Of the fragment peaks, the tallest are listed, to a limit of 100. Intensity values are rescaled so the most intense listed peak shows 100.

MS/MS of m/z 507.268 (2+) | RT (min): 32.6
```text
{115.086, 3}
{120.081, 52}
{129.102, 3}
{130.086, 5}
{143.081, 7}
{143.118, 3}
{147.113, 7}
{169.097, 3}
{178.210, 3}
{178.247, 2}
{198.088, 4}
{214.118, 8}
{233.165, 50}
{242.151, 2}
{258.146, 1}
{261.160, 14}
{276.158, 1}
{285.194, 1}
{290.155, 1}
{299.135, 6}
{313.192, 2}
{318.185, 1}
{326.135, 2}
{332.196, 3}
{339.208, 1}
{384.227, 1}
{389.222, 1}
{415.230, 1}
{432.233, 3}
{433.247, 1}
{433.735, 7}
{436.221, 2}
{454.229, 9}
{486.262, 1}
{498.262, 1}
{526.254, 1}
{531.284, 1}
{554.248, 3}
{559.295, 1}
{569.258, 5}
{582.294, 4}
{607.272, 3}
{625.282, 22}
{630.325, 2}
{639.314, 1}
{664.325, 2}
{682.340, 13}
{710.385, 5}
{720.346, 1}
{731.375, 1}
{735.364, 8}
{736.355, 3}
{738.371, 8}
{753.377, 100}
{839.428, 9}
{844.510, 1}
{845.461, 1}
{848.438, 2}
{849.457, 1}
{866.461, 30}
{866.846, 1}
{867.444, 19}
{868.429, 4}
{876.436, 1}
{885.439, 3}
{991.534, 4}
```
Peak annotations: 120.081: immonium F, 129.102: y1-H2O, 130.086: y1-NH3, 147.113: y1, 233.165: a2, 258.146: y2-H2O, 261.160: b2, 276.158: y2, 332.196: b3, 433.735: y8(2+), 498.262: parent-H2O(2+), 639.314: b6, 664.325: y6-H2O, 682.340: y6, 710.385: a7, 735.364: y7-H2O, 736.355: y7-NH3, 738.371: b7, 753.377: y7, 848.438: y8-H2O, 866.461: y8
Putative IDs:
1) FLAVDAVEK with a sodium ion in place of a proton (+21.982 Da); the site is not settled - fairly high

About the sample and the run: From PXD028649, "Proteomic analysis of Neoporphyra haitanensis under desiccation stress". The sample originates from Pyropia haitanensis. Freeze-dried thalli lysed in SDT buffer, acetone-precipitated, trypsin-digested, desalted; peptides fractionated and analysed by nano-LC (Easy-nLC 1200, PepMap C18) MS/MS on an Orbitrap Fusion Lumos; label-free quantification. Proteolysis: trypsin. The spectra come from Orbitrap Fusion Lumos, and fragmentation was by HCD.